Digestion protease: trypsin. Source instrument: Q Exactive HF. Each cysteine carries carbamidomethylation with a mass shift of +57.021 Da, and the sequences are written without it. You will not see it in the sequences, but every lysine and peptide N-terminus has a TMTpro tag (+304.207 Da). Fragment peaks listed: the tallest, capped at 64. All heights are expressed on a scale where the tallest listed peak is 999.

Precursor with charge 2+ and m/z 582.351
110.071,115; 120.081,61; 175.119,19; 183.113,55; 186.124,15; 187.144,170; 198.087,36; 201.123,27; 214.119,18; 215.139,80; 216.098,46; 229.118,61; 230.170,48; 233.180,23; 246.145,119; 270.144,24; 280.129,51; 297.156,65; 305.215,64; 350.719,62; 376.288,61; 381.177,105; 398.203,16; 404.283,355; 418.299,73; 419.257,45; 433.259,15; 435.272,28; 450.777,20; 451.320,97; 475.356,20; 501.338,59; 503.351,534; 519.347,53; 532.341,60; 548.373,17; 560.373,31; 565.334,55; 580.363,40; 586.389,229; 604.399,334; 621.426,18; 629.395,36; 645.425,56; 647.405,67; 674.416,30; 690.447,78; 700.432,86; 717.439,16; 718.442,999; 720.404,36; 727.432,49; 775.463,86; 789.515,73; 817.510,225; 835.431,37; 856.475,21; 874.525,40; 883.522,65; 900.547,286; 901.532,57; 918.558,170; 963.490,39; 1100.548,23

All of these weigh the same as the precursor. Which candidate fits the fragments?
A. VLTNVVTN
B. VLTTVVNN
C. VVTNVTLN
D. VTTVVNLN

(C)

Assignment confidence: 99%
Labelled peaks: 718.44 (b(4)); 503.35 (b(2)); 404.28 (b(1)); 604.40 (b(3)); 900.55 (b(6)-H2O); 586.39 (b(3)-H2O); 817.51 (b(5)); 187.14 (internal TL-CO); 918.56 (b(6)); 246.15 (y(2)); 700.43 (b(4)-H2O); 215.14 (internal TL); 690.45 (a(4)); 789.52 (a(5)); 305.22 (tag ion); 229.12 (y(2)-NH3); 376.29 (a(1)); 901.53 (b(6)-NH3); 183.11 (internal VT-H2O); 216.10 (internal TN); 198.09 (internal TN-H2O); 201.12 (internal VT); 475.36 (a(2)); 214.12 (internal NV); 186.12 (internal NV-CO)